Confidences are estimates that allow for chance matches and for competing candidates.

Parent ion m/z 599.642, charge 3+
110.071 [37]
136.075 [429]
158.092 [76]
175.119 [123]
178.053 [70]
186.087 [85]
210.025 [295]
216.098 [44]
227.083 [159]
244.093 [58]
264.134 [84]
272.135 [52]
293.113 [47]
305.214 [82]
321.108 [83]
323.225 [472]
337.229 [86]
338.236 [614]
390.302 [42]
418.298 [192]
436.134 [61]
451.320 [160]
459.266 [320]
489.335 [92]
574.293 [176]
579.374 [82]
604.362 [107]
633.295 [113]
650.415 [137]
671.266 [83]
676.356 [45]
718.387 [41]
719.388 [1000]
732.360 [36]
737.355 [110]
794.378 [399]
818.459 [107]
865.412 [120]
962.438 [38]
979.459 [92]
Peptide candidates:
#1 (tmtpro)-IADDVNAGYDGLNR (99%)
Mods: a TMTpro tag on the N-terminus
Share of listed intensity explained: 56%
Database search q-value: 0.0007
Measured neutral mass: 1795.904 Da
Annotation:
110.071 [37] = none
136.075 [429] = imm. Y
158.092 [76] = y1-NH3
175.119 [123] = y1
178.053 [70] = none
186.087 [85] = int. NA
210.025 [295] = none
216.098 [44] = none
227.083 [159] = none
244.093 [58] = none
264.134 [84] = none
272.135 [52] = y2-NH3
293.113 [47] = none
305.214 [82] = tag ion
321.108 [83] = none
323.225 [472] = none
337.229 [86] = none
338.236 [614] = none
390.302 [42] = a1
418.298 [192] = b1
436.134 [61] = none
451.320 [160] = none
459.266 [320] = y4
489.335 [92] = b2
574.293 [176] = y5
579.374 [82] = none
604.362 [107] = b3
633.295 [113] = none
650.415 [137] = none
671.266 [83] = none
676.356 [45] = none
718.387 [41] = none
719.388 [1000] = b4
732.360 [36] = none
737.355 [110] = y6
794.378 [399] = y7
818.459 [107] = b5
865.412 [120] = y8
962.438 [38] = y9-NH3
979.459 [92] = y9

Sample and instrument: Protein cleavage by trypsin. MS/MS acquired on Orbitrap Exploris 480. Fragment m/z values are singly charged equivalents where a charge could be assigned, and as recorded otherwise.